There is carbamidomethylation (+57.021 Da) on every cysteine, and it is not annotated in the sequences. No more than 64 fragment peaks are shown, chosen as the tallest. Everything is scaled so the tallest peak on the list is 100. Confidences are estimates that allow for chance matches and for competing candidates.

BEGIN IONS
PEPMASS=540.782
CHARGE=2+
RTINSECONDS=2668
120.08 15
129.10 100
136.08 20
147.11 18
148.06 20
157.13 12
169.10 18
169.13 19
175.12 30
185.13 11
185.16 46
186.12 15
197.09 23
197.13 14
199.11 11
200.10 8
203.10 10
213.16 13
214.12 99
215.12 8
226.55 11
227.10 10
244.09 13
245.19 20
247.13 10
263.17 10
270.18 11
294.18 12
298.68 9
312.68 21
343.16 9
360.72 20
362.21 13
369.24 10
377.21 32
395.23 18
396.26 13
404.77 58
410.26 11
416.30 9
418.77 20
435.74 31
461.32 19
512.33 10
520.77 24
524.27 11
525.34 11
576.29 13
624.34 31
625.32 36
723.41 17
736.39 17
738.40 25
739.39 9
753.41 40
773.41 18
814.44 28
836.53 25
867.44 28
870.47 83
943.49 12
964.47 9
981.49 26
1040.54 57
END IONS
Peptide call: VNELTETFK
Confidence: 99%
Theoretical neutral mass: 1079.5499 Da; Explained intensity: 31%; Backbone bonds with an ion: 8 of 8; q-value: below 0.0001; Observed mass: 1079.549 Da; Cleavage: one end was not made by the enzyme; Order not fixed by the main ion series: none
Assignments:
| m/z | ion |
|---|---|
| 129.10 | y1-H2O |
| 214.12 | b2 |
| 625.32 | y5 |
| 867.44 | y7 |
| 981.49 | y8 |
| 738.40 | y6 |
| 197.09 | b2-NH3 |
| 147.11 | y1 |
| 395.23 | y3 |
| 186.12 | a2 |
| 120.08 | immonium F |
| 294.18 | y2 |
| 524.27 | y4 |
| 343.16 | b3 |
| 964.47 | y8-NH3 |

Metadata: Origin (species): Fervidobacterium pennivorans DSM 9078. Proteins were extracted by bead-beating, briefly run into SDS-PAGE as a single band, alkylated and digested with trypsin. Peptides were analysed on an Orbitrap Exploris 480 in data-dependent mode and quantified by spectral counting. Conditions of this sample: strain: DSM 9078; genome: CP003260. Cleavage enzyme: trypsin. Instrument: Orbitrap Exploris 480.